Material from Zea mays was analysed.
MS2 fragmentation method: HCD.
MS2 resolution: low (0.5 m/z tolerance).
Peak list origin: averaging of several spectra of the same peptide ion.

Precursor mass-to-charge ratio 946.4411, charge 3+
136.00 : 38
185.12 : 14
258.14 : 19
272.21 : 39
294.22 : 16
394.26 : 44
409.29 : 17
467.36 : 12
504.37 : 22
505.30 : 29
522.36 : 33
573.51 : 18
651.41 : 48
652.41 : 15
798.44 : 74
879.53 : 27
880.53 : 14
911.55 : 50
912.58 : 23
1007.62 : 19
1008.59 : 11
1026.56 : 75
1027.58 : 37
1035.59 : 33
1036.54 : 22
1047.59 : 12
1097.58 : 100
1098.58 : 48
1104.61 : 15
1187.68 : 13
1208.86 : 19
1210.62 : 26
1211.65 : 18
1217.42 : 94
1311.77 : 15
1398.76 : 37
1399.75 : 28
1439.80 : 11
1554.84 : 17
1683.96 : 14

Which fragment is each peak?
- y3, 394.26
- y4, 522.36
- y5, 651.41
- y6, 798.44
- y7, 911.55
- y8, 1026.56
- y9, 1097.58
- y10, 1210.62
- y11, 1311.77
- y12, 1398.76
- y14, 1554.84
- y15, 1683.96
- y21++, 1217.42
- b12, 1439.80
- y4-H2O, 504.37
- y4-NH3, 505.30
- y5 iso1, 652.41
- y7 iso1, 912.58
- y8 iso1, 1027.58
- y9 iso1, 1098.58
- y10 iso1, 1211.65
- y12 iso1, 1399.75

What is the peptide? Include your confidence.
{"FEQPVETHWEGVSTLADLFEQSC[Carbamidomethyl]K": "near certain, 99%"}

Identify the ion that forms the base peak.
The peak at m/z 1097.58 is y9: the last 9 residues (ADLFEQSCK), charge 1+.

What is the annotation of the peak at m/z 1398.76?
m/z 1398.76 is assigned as y12, that is, the last 12 residues (STLADLFEQSCK), charge 1+.